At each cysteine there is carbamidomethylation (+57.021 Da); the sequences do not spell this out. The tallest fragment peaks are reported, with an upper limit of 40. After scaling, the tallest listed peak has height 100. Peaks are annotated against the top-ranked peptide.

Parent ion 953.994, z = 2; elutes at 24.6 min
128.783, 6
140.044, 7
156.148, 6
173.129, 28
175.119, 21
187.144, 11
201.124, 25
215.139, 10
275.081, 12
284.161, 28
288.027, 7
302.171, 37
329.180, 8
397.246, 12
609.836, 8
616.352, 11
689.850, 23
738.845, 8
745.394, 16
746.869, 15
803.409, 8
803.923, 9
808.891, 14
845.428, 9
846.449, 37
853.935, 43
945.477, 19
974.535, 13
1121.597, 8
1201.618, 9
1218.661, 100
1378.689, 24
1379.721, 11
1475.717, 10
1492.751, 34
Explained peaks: [(175.12, "y1"), (616.35, "y5"), (745.39, "y6"), (846.45, "y7"), (974.54, "y8"), (1121.60, "y9"), (1218.66, "y10"), (609.84, "y10(2+)"), (1378.69, "y11"), (689.85, "y11(2+)"), (1492.75, "y12"), (746.87, "y12(2+)"), (803.41, "y13(2+)"), (853.94, "y14(2+)"), (201.12, "b2"), (302.17, "b3"), (1201.62, "y10-NH3"), (1475.72, "y12-NH3"), (845.43, "y14-NH3(2+)"), (284.16, "b3-H2O"), (397.25, "b4-H2O"), (173.13, "a2"), (945.48, "precursor-NH3(2+)"), (187.14, "internal TI-CO"), (215.14, "internal TI"), (275.08, "internal NC"), (329.18, "internal TIN")]
Candidates:
#1 TVTINCPFKTENAQKR, high
Formula: C81H135N25O26S
Calculated monoisotopic mass: 1905.9731 Da
Share of listed intensity explained: 90%
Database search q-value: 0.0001
Protein: Polymeric immunoglobulin receptor (PIGR, P01833)
Location: 147-162
Observed mass: 1905.973 Da
Stretches of unproven order: T1-V2, N12-K15

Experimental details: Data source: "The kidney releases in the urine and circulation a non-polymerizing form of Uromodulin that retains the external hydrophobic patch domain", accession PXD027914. The origin of the sample is Homo sapiens. Conditions of this sample: material: urine; method: Orbitrap Exploris 480, FAIMS 3 compensation voltages, 180 min gradient. The proteins underwent trypsin digestion. Fragmentation method: HCD.